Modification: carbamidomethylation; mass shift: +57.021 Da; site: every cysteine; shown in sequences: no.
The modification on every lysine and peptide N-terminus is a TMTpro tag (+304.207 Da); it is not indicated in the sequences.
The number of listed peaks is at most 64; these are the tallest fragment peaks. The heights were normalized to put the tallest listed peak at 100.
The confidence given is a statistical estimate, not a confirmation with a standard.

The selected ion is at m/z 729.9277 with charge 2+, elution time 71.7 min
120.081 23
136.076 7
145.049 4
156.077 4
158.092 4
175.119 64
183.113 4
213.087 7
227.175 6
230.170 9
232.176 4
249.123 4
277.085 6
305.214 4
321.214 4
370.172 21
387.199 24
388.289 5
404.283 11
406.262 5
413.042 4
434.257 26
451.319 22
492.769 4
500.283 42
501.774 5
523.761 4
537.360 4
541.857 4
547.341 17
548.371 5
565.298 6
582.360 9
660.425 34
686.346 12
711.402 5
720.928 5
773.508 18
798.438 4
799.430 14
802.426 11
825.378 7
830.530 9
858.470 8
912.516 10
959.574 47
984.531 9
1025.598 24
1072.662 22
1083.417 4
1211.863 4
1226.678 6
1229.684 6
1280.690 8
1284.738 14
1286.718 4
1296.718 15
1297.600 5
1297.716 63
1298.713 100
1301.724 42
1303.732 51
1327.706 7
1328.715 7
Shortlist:
- ELLLGEIPDR (almost certain, 99%)
Modifications: only the fixed ones
Chemical formula: C59[13C]7H112N14[15N]2O20
Theoretical neutral mass: 1457.8414 Da
Error: -0.4 ppm
Matched intensity: 45%
Backbone bonds with an ion: 8 of 9
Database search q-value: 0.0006
Taxon: Mus musculus
Peptide ends: one end was not made by the enzyme
Annotated peaks:
120.081 23 unknown
136.076 7 unknown
145.049 4 unknown
156.077 4 unknown
158.092 4 y1-NH3
175.119 64 y1
183.113 4 unknown
213.087 7 int(PD)
227.175 6 int(LL)
230.170 9 unknown
232.176 4 unknown
249.123 4 unknown
277.085 6 unknown
305.214 4 cleaved tag
321.214 4 unknown
370.172 21 y3-NH3
387.199 24 y3
388.289 5 unknown
404.283 11 unknown
406.262 5 a1
413.042 4 unknown
434.257 26 b1
451.319 22 unknown
492.769 4 unknown
500.283 42 y4
501.774 5 unknown
523.761 4 unknown
537.360 4 unknown
541.857 4 unknown
547.341 17 b2
548.371 5 unknown
565.298 6 unknown
582.360 9 unknown
660.425 34 b3
686.346 12 y6
711.402 5 unknown
720.928 5 prec-H2O++
773.508 18 b4
798.438 4 unknown
799.430 14 y7
802.426 11 unknown
825.378 7 unknown
830.530 9 b5
858.470 8 unknown
912.516 10 y8
959.574 47 b6
984.531 9 unknown
1025.598 24 y9
1072.662 22 b7
1083.417 4 unknown
1211.863 4 unknown
1226.678 6 unknown
1229.684 6 unknown
1280.690 8 unknown
1284.738 14 b9
1286.718 4 unknown
1296.718 15 unknown
1297.600 5 unknown
1297.716 63 unknown
1298.713 100 unknown
1301.724 42 unknown
1303.732 51 unknown
1327.706 7 unknown
1328.715 7 unknown

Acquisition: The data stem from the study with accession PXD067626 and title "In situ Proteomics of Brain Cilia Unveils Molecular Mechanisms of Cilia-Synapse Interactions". Sampled organism(s): Mus musculus. Sample conditions: extract: streptavidin-enriched biotinylated proteins; fraction: fraction 4. Peptides were produced with trypsin as the protease. The data were collected using HCD fragmentation.